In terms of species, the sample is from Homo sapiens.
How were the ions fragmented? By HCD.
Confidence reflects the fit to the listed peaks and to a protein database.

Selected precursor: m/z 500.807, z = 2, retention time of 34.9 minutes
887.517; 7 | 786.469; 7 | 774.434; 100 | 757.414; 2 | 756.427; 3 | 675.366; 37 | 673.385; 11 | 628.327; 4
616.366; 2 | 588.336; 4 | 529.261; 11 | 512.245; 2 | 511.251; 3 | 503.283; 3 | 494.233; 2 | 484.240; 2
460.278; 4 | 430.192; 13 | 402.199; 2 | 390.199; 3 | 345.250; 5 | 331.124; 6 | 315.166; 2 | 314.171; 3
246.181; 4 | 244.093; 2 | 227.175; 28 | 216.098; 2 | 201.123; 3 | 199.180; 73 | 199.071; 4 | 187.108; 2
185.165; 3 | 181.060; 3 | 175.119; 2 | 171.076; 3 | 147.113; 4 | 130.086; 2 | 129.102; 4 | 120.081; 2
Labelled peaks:
m/z 774.43: y7
m/z 199.18: a2
m/z 675.37: y6
m/z 227.18: b2
m/z 430.19: int(VSQD)
m/z 887.52: y8
m/z 331.12: int(SQD)
m/z 345.25: y3
m/z 129.10: y1-H2O
m/z 246.18: y2
m/z 460.28: y4
m/z 588.34: y5
m/z 147.11: y1
m/z 314.17: int(DVV)
m/z 756.43: y7-H2O
m/z 244.09: int(QD)
m/z 187.11: int(VS)
m/z 757.41: y7-NH3
m/z 130.09: y1-NH3
m/z 216.10: int(SQ)
m/z 315.17: int(VSQ)
Likeliest peptide: LIVSQDVVK 0.99
Modified residues: none
Molecular formula: C45H81N11O14
Calculated mass: 999.5964 Da
Matched intensity: 82%
Backbone bonds with an ion: 8 of 8
Taxon: Homo sapiens
Precursor neutral mass: 999.599 Da
Order not fixed by the main ion series: none